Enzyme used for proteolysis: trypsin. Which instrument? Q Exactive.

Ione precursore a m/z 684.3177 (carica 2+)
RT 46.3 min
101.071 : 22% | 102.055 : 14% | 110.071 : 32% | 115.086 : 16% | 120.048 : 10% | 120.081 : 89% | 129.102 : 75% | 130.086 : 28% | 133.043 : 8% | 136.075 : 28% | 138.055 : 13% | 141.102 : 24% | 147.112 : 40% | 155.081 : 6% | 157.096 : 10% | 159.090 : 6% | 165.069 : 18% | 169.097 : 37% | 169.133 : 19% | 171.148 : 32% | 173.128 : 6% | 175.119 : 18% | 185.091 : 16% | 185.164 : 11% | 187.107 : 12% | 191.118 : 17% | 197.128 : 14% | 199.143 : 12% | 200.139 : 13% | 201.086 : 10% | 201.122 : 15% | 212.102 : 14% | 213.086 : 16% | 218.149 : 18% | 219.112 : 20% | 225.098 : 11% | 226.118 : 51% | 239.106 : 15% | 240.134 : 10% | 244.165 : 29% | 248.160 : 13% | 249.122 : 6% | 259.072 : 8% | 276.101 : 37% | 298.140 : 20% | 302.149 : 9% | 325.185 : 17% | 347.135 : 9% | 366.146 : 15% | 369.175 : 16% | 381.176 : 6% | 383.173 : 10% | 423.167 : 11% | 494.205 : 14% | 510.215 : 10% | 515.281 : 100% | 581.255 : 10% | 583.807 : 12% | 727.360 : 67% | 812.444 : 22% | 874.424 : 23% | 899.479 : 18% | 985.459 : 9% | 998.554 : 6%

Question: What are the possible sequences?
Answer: FAM(ox)QFPDPAEAK (prob. 99%)

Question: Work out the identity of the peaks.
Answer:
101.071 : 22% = immonium Q | 102.055 : 14% = immonium E | 110.071 : 32% = ? | 115.086 : 16% = ? | 120.048 : 10% = ? | 120.081 : 89% = immonium F | 129.102 : 75% = y1-H2O+ | 130.086 : 28% = y1-NH3+ | 133.043 : 8% = ? | 136.075 : 28% = ? | 138.055 : 13% = ? | 141.102 : 24% = ? | 147.112 : 40% = y1+ | 155.081 : 6% = ? | 157.096 : 10% = ? | 159.090 : 6% = ? | 165.069 : 18% = ? | 169.097 : 37% = ? | 169.133 : 19% = ? | 171.148 : 32% = ? | 173.128 : 6% = ? | 175.119 : 18% = ? | 185.091 : 16% = ? | 185.164 : 11% = ? | 187.107 : 12% = ? | 191.118 : 17% = a2+ | 197.128 : 14% = ? | 199.143 : 12% = ? | 200.139 : 13% = y2-H2O+ | 201.086 : 10% = ? | 201.122 : 15% = y2-NH3+ | 212.102 : 14% = ? | 213.086 : 16% = ? | 218.149 : 18% = y2+ | 219.112 : 20% = b2+ | 225.098 : 11% = ? | 226.118 : 51% = ? | 239.106 : 15% = ? | 240.134 : 10% = ? | 244.165 : 29% = ? | 248.160 : 13% = ? | 249.122 : 6% = ? | 259.072 : 8% = ? | 276.101 : 37% = ? | 298.140 : 20% = internal-PAE | 302.149 : 9% = b3-CH4SO+ | 325.185 : 17% = ? | 347.135 : 9% = internal-AM(ox)Q | 366.146 : 15% = b3+ | 369.175 : 16% = internal-PAEA | 381.176 : 6% = internal-PDPA | 383.173 : 10% = ? | 423.167 : 11% = internal-M(ox)QF | 494.205 : 14% = b4+ | 510.215 : 10% = internal-PDPAE | 515.281 : 100% = y5+ | 581.255 : 10% = internal-PDPAEA | 583.807 : 12% = ? | 727.360 : 67% = y7+ | 812.444 : 22% = ? | 874.424 : 23% = y8+ | 899.479 : 18% = ? | 985.459 : 9% = y9-NH3+ | 998.554 : 6% = ?

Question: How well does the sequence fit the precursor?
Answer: The m/z should be 684.3186 in theory, so the error is -1.4 ppm.

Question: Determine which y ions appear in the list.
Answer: y1, y2, y5, y7 and y8.

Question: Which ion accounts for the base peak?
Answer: m/z: 515.281 | Ion: y5+ | Description: the last 5 residues (PAEAK), charge 1+